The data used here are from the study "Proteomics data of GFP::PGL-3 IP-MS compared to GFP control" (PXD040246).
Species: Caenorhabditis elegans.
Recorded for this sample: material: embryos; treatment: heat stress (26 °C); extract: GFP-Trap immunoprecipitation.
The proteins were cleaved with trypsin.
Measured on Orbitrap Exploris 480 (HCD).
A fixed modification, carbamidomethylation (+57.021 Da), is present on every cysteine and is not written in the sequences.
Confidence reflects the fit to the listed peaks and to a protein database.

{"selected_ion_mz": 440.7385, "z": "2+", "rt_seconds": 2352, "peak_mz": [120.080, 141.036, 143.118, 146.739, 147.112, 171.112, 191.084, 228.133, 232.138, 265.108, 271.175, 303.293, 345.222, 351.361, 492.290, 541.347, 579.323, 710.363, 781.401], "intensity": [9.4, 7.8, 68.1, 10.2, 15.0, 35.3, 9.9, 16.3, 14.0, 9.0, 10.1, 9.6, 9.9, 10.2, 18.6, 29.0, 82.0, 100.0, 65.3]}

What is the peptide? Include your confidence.
1. VAMSFLGR (confidence 99%)

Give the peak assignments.
y2 +GR = 232.138, y3 +L = 345.222, y4 +F = 492.290, y5 +S = 579.323, y6 +M = 710.363, y7 +A = 781.401, b2 +VA = 171.112, a2 = 143.118, imm. F = 120.080

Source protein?
YKT6 (Yeast v-SNARE) homolog (ykt-6, Q9TXZ9), residues 91 to 98.

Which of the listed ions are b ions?
b2.

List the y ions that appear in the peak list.
y2, y3, y4, y5, y6 and y7.

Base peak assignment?
The signal at m/z 710.363 is annotated y6: the last 6 residues (MSFLGR), charge 1+.